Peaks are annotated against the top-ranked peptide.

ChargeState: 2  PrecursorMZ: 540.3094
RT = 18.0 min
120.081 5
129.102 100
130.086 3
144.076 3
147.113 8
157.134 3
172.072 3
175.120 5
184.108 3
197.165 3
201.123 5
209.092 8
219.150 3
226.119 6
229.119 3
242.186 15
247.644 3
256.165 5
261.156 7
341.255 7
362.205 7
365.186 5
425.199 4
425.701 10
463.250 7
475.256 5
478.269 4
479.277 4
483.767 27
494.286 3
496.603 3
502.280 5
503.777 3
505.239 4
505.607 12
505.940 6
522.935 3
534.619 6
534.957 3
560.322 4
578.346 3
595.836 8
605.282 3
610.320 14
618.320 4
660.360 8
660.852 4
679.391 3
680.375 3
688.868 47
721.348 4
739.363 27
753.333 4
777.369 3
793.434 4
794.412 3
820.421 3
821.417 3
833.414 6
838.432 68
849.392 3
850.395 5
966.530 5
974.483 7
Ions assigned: 147.113: y1 | 261.156: y2 | 362.205: y3 | 463.250: y4 | 610.320: y5 | 739.363: y6 | 838.432: y7 | 966.530: y8 | 483.767: y8(2+) | 242.186: b2 | 341.255: b3 | 129.102: y1-H2O | 130.086: y1-NH3 | 721.348: y6-H2O | 820.421: y7-H2O | 475.256: y8-NH3(2+) | 120.081: immonium F
Assignment: LKVEFTTNK (99%)
PTMs: none
Share of listed intensity explained: 55%
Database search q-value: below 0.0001
Neutral mass: 1078.604 Da
Order not shown by the fragments: none

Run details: Species in the dataset: Cellulophaga lytica and Pseudosulfitobacter pseudonitzschiae. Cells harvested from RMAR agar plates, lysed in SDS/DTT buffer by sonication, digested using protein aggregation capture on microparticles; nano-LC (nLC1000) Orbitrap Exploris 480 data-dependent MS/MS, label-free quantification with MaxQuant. Sample details: material: cells from agar colonies; medium: RMAR agar (1.2% agar). The sample was digested using trypsin. Acquired on Orbitrap Exploris 480 with HCD.